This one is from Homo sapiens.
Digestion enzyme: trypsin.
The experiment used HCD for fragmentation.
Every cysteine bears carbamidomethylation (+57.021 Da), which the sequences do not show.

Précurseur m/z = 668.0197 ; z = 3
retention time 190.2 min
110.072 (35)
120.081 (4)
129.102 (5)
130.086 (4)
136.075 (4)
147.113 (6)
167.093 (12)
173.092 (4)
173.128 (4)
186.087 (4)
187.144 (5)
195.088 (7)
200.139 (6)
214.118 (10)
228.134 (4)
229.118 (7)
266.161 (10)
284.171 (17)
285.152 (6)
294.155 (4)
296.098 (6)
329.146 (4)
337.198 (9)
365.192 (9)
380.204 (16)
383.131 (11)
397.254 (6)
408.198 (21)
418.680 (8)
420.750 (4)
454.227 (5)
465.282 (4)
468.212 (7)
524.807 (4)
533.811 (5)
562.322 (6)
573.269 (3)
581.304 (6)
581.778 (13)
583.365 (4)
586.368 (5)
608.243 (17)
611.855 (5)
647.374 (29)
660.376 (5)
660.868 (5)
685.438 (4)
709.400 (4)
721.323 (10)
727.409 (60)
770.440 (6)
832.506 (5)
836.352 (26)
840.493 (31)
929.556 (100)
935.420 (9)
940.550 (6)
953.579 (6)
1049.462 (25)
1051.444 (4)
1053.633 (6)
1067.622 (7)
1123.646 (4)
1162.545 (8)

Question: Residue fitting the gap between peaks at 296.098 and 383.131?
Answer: They sit 87.033 apart, and that matches serine (S) (residue mass 87.032).

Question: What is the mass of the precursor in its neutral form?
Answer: Take the m/z, subtract 1.00728, multiply what remains by 3, and you get 2001.037 Da.

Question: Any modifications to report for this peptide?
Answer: Yep: carbamylation on the N-terminus.

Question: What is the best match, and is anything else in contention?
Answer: [+43.0058]-DHSPQLDVNLLGSSVIHK
Probability: 99%

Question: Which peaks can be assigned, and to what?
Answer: {"110.072": "imm H", "129.102": "y1-H2O", "130.086": "y1-NH3", "147.113": "y1", "200.139": "int. NL-CO", "214.118": "int. VN", "228.134": "int. NL", "229.118": "int. LD", "266.161": "y2-H2O", "284.171": "y2", "296.098": "b2", "329.146": "int. DVN", "383.131": "b3", "397.254": "y3", "418.680": "b7(2+)", "420.750": "y8(2+)", "454.227": "int. PQLD", "468.212": "b8(2+)", "573.269": "b10-NH3(2+)", "581.778": "b10(2+)", "608.243": "b5", "709.400": "y7-H2O", "721.323": "b6", "727.409": "y7", "836.352": "b7", "840.493": "y8", "935.420": "b8", "953.579": "y9", "1049.462": "b9", "1067.622": "y10", "1162.545": "b10"}

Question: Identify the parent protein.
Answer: Actin filament-associated protein 1-like 2 (AFAP1L2, Q8N4X5), residues 211 to 228.

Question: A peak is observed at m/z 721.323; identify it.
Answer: The signal at m/z 721.323 is annotated b6: the first 6 residues (DHSPQL), charge 1+.

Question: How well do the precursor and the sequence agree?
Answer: Taking 668.0166 as the calculated m/z, the error equals +4.6 ppm.

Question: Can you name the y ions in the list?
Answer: y1, y2, y3, y7, y8, y9 and y10.